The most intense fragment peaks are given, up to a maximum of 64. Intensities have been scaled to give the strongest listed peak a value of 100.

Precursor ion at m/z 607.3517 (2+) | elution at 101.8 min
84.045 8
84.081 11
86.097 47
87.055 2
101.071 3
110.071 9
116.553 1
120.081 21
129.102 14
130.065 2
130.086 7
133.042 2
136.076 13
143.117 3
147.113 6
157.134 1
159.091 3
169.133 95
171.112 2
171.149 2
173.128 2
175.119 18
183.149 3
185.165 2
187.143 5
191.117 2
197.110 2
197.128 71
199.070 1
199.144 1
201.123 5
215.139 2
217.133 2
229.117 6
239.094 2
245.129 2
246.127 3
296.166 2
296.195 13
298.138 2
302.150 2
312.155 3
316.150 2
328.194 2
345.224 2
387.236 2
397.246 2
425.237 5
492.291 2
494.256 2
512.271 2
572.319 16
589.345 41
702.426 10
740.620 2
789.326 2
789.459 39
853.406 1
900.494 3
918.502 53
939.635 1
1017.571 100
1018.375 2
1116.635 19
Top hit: PVVESLPFGLR, 0.99
PTMs: none
Molecular formula: C57H92N14O15
Intensity explained: 84%
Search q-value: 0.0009
Observed mass: 1212.689 Da
Assignments: y9 at 1017.571, a2 at 169.133, b2 at 197.128, y8 at 918.502, imm(L/I) at 86.097, y5 at 589.345, y7 at 789.459, imm(F) at 120.081, y10 at 1116.635, y1 at 175.119, y5-NH3 at 572.319, b3 at 296.195, y6 at 702.426, imm(E-H2O) at 84.045, VE internal at 229.117, SL internal at 201.123, b4 at 425.237, GL-CO internal at 143.117, y8-H2O at 900.494, b5-H2O at 494.256, PF-CO internal at 217.133, VV-CO internal at 171.149, GL internal at 171.112, VES internal at 316.150, SL-CO internal at 173.128, y3 at 345.224, PF internal at 245.129, PFG internal at 302.150, b5 at 512.271, a4 at 397.246, y3-NH3 at 328.194, VES-H2O internal at 298.138, y4 at 492.291, VV internal at 199.144

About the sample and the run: organism=Mytilus edulis. Experimental condition: material: digestive gland mitochondria; extract: phosphoprotein enrichment; treatment: hypoxia-reoxygenation (10 min anoxia, 15 min reoxygenation). The peptides result from digestion with trypsin. Recorded on Q Exactive.